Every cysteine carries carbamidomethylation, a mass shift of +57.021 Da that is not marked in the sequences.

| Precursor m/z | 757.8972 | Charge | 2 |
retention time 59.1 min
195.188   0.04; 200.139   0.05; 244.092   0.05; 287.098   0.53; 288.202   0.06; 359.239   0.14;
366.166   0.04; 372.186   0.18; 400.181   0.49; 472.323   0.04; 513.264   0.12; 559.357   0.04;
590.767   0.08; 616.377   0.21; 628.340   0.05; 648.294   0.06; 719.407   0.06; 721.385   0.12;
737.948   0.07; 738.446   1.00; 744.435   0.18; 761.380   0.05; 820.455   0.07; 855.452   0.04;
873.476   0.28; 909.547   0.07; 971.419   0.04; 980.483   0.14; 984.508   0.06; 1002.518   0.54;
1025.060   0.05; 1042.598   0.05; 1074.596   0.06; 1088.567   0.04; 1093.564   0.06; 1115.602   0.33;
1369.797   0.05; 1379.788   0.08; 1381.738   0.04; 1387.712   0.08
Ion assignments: 288.202 -> y2 | 359.239 -> y3 | 472.323 -> y4 | 559.357 -> y5 | 616.377 -> y6 | 744.435 -> y7 | 873.476 -> y8 | 1002.518 -> y9 | 1115.602 -> y10 | 287.098 -> b2 | 400.181 -> b3 | 513.264 -> b4 | 984.508 -> y9-H2O | 372.186 -> a3
Rank 1: [+43.0058]-ENLLEEQGSIALR (prob. 0.99)
Theoretical neutral mass: 1513.7736 Da
Precursor mass error: +4.1 ppm
Matched intensity: 56%
Backbone bonds with an ion: 10 of 12
Source protein: Spectrin alpha chain, non-erythrocytic 1 (SPTAN1, Q13813)
Residues: 1033-1045
Stretches of unproven order: E1-N2, L12-R13

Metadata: Origin (species): Homo sapiens. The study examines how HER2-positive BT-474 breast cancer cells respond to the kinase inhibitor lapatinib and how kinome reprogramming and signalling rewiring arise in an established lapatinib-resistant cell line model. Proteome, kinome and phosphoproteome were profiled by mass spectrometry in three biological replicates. Digestion enzyme: trypsin. Fragmentation was carried out by HCD.